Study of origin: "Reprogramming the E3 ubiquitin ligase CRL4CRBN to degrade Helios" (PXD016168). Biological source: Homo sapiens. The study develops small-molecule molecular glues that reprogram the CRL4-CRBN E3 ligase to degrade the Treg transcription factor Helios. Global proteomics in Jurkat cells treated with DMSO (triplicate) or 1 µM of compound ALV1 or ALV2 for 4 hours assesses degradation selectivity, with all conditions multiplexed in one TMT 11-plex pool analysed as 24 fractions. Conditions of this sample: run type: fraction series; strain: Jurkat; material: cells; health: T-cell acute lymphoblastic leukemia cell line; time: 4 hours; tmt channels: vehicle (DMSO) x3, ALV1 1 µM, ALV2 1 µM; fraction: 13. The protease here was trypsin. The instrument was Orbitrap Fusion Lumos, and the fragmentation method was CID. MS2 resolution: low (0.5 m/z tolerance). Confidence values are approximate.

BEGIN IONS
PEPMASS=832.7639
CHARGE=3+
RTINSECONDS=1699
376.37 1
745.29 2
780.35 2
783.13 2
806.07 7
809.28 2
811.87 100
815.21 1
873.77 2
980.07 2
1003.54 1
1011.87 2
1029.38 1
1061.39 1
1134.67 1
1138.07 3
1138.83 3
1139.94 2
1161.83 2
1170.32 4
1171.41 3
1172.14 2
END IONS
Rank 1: (tmt)-EQEEEEQK(tmt)QEM(ox)EVK(tmt), probability 98%
Elemental formula: C96[13C]12H177N22[15N]3O39S
Theoretical neutral mass: 2495.2670 Da
Explained intensity: 70%
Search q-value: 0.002
Observed mass: 2495.270 Da
Order not fixed by the main ion series: E1-E5, E6-E10, M11-K14
What each peak is: y9^2 811.87; b10^2 873.77